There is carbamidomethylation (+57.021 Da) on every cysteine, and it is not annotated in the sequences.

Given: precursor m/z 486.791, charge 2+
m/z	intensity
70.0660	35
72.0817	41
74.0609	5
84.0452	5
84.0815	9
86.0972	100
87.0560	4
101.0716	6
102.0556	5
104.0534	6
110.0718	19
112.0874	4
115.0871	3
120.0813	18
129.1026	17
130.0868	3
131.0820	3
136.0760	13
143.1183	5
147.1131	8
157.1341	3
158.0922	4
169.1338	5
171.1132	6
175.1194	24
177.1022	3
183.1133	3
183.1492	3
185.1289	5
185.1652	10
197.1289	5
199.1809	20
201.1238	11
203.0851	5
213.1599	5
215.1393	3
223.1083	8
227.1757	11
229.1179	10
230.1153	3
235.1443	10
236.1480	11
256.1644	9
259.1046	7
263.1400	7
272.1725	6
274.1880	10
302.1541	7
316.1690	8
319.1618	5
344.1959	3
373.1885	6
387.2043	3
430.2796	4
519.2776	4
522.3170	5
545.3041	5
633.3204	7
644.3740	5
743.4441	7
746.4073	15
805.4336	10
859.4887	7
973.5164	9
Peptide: ILLNSLGDK
Chance of being right: 99%
PTMs: none; Monoisotopic mass: 971.5651 Da; Cleavages seen: 6 of 8; Source protein: Histidine--tRNA ligase (hisS, A0ABY3ZAT1); Location: 163-171
Fragment annotation:
- 86.0972: Imm-L/I
- 199.1809: a2
- 129.1026: y1-18
- 746.4073: y7
- 227.1757: b2
- 84.0815: Imm-K-17
- 147.1131: y1
- 633.3204: y6
- 859.4887: y8
- 319.1618: y3
- 519.2776: y5
- 87.0560: Imm-N
- 130.0868: y1-17

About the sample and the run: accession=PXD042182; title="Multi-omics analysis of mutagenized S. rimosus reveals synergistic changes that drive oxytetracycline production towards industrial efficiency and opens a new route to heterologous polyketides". Organism: Streptomyces rimosus subsp. rimosus. Recorded for this sample: material: cells. Proteins were proteolysed with trypsin. The mass spectrometer used for acquisition was Q Exactive HF. Note that fragments of known charge are reported as if singly charged.